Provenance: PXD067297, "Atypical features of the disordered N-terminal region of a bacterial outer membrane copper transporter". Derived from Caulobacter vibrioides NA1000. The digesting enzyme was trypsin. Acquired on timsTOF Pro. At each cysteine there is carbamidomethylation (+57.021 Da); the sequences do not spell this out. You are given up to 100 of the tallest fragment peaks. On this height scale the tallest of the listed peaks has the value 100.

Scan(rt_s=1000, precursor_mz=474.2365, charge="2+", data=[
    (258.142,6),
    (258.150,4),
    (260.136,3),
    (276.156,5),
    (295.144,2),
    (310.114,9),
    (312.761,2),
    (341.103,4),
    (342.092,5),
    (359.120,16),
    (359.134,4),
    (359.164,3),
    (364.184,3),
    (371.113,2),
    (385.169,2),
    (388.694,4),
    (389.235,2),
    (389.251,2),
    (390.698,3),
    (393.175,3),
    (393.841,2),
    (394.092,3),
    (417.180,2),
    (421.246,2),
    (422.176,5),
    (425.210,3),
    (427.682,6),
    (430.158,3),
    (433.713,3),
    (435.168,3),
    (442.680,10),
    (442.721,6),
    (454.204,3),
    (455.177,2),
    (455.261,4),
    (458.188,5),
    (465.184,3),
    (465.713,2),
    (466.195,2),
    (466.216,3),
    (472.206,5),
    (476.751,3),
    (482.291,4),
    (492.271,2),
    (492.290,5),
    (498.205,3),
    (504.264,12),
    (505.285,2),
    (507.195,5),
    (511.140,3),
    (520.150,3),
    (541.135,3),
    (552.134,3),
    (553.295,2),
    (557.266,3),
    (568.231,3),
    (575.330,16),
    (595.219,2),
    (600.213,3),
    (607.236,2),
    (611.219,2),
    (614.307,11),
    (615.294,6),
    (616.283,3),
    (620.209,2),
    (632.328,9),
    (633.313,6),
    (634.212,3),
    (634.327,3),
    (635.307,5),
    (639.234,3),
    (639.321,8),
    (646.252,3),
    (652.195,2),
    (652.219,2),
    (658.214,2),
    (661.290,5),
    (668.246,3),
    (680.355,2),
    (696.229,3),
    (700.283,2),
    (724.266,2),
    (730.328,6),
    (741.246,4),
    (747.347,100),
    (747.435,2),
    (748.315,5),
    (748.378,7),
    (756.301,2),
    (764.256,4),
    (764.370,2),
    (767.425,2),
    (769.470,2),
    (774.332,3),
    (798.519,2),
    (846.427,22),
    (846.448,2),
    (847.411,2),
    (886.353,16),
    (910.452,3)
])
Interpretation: TVDQDLEK (99%)
Mass error: -2.4 ppm
Share of listed intensity explained: 40%
Backbone bonds with an ion: 6 of 7
Observed mass: 946.458 Da
Specificity: one end was not made by the enzyme
Order not shown by the fragments: E7-K8
Labelled peaks: 747.35 is y6, 846.43 is y7, 359.12 is int(DQD), 504.26 is y4, 614.31 is y5-H2O, 632.33 is y5, 615.29 is y5-NH3, 730.33 is y6-NH3, 258.14 is y2-H2O, 276.16 is y2, 458.19 is int(VDQD), 472.21 is int(DQDL), 389.24 is y3